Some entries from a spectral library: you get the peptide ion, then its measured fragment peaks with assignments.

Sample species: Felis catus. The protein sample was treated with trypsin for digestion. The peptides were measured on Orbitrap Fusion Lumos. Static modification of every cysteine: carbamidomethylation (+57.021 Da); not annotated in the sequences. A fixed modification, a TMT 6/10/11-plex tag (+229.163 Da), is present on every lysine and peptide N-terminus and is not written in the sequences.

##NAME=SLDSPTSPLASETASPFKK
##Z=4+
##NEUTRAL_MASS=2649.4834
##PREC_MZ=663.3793
Mass,Abundance,ion
103.078,5,
103.768,5,
108.338,6,
109.877,6,
110.071,18,
110.248,5,
111.036,7,
112.238,5,
114.376,6,
119.538,7,
120.080,11,imm F
124.087,9,
144.408,8,
159.092,12,
175.119,11,
181.097,11,
183.149,27,int(PL-CO)
211.144,13,int(PL)
230.170,34,cleaved tag
237.967,9,
244.095,11,
249.609,9,
250.803,10,
253.118,9,
266.625,9,
269.592,9,
359.215,11,
376.275,36,y(1)
386.908,10,
390.896,23,
419.261,18,
441.230,22,
450.238,30,
476.752,12,
481.291,16,
489.331,45,y(4)^2
489.833,47,y(4)^2 M+1
505.317,20,
529.150,11,
532.847,34,y(5)^2
533.350,38,y(5)^2 M+1
545.312,43,b(3)
568.365,42,y(6)^2
569.376,26,
585.341,12,
586.341,15,
609.883,11,y(7)-H2O^2
618.890,46,y(7)^2
624.805,11,
632.346,100,b(4)
636.357,11,
642.384,14,
648.748,11,
683.415,18,y(8)^2
683.913,26,y(8)^2 M+1
715.911,12,
726.927,56,y(9)^2
727.429,74,y(9)^2 M+1
753.942,16,
758.431,19,
762.445,56,y(10)^2
762.947,83,y(10)^2 M+1
770.015,12,
799.465,23,
812.434,18,b(6)-H2O
818.989,13,y(11)^2
819.487,23,y(11)^2 M+1
830.446,23,b(6)
859.513,12,
868.014,33,
889.479,14,a(7)
899.465,45,b(7)-H2O
911.540,16,
917.478,53,b(7)
977.655,16,y(4)
1128.623,13,
1199.667,13,
1964.192,11,
Certainty: confident

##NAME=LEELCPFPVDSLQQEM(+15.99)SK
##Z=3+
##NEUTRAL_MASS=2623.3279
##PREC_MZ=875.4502
Mass,Abundance,ion
102.777,7,
105.249,8,
107.807,10,
109.617,7,
110.071,23,
114.135,10,
133.043,17,imm C(cam)
138.054,27,
144.463,10,
165.518,11,
169.133,34,int(PV-CO)
190.505,12,
196.780,10,
197.127,25,int(PV)
198.990,14,
204.086,13,
217.133,51,
230.169,42,cleaved tag
300.546,13,
312.155,31,int(PVD)
315.259,18,a(1)
343.255,25,b(1)
369.140,15,
370.174,13,
376.275,35,y(1)
381.178,20,
399.186,31,int(PVDS)
437.731,19,
452.281,14,
463.307,51,y(2)
472.297,19,b(2)
489.251,16,y(6)-H2O^2
546.343,27,y(3)-CH4SO
601.338,74,b(3)
603.355,15,
610.342,16,y(3)
675.384,42,y(4)-CH4SO
714.423,66,b(4)
739.386,21,y(4)
768.378,18,
783.445,31,
803.442,34,y(5)-CH4SO
846.460,42,
867.444,27,y(5)
931.505,32,y(6)-CH4SO
971.509,19,b(6)
995.498,24,y(6)
1041.672,16,
1044.587,14,y(7)-CH4SO
1049.559,21,
1090.578,34,y(7)-H2O
1118.574,100,b(7)
1314.689,15,b(9)
Certainty: confident

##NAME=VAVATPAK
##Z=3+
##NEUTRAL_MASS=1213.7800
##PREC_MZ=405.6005
Mass,Abundance,ion
102.055,14,
110.060,5,
110.071,29,
120.081,43,
141.102,10,int(PA-CO)
155.081,7,int(AT-H2O)
157.133,5,
158.092,6,
169.097,3,int(PA)
171.113,2,int(AV)
173.092,16,int(AT)
175.119,13,
175.156,2,
178.239,2,
185.128,2,
191.118,4,
201.087,6,
201.123,3,
219.112,3,
223.155,4,
224.139,3,
230.170,57,cleaved tag
231.113,4,
239.113,6,
248.181,3,
251.150,8,
257.171,10,
259.107,2,
263.658,9,
270.178,4,
272.184,3,
272.686,26,y(3)^2
276.166,7,
285.694,2,
301.243,11,a(1)
313.244,4,
319.197,2,
329.218,3,
329.238,31,b(1)
330.271,2,
333.156,3,
338.181,3,
339.696,2,
343.254,4,
348.698,2,
352.197,5,
359.248,2,y(1)-NH3
361.742,8,
372.279,6,a(2)
375.272,2,
376.275,77,y(1)
377.327,26,
381.738,4,
386.258,2,
387.292,3,
389.250,16,
396.243,4,
400.275,72,b(2)
415.285,5,
424.254,4,
430.286,6,y(2)-NH3
446.310,4,
447.312,100,y(2)
456.337,3,
460.278,3,
471.349,13,a(3)
473.292,3,
498.342,4,
499.343,96,b(3)
509.281,2,
510.231,2,
513.334,15,
526.308,13,
526.348,3,
530.313,22,
542.386,7,a(4)
544.365,57,y(3)
547.343,2,
562.354,3,
563.358,3,
567.345,4,
570.380,69,b(4)
570.431,4,
589.321,5,
615.402,2,
626.416,6,
627.199,3,
627.355,10,
627.403,4,y(4)-H2O
632.980,2,
635.878,5,
643.432,2,a(5)
652.365,2,
653.366,7,
653.418,6,b(5)-H2O
671.427,9,b(5)
677.378,7,
740.439,4,
789.417,2,
1071.884,2,
Certainty: confident

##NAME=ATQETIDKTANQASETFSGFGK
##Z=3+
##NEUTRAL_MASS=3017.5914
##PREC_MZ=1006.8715
Mass,Abundance,ion
101.173,7,
103.590,7,
103.712,6,
110.796,6,
111.486,7,
115.440,8,
117.458,9,
119.430,8,
134.809,10,
156.596,9,
165.004,9,
178.238,53,
195.318,10,
230.170,100,cleaved tag
240.099,23,
245.648,11,
301.207,21,b(1)
331.107,44,
402.256,29,b(2)
433.297,31,y(2)
444.191,45,
503.898,13,
520.725,12,
530.312,14,b(3)
543.260,25,
637.386,30,y(4)
659.352,23,b(4)
723.917,20,b(9)^2
724.417,70,y(5)
731.351,78,
760.406,29,b(5)
788.096,13,
816.457,22,b(11)^2
833.596,15,
859.440,26,
866.989,23,
871.487,16,y(6)
880.482,27,b(12)^2
880.984,47,b(12)^2 M+1
902.502,18,
915.995,19,b(13)^2
916.504,24,b(13)^2 M+1
944.097,15,
972.534,35,y(7)
988.516,37,b(7)
1001.201,73,p-NH3^3
1016.548,51,
1024.539,24,
1074.559,15,b(16)^2
1130.607,18,
1188.615,32,y(9)
1259.644,14,y(10)
1331.691,13,
1400.729,30,
1422.735,15,
1431.239,45,
1432.745,39,
1471.765,33,
Certainty: confident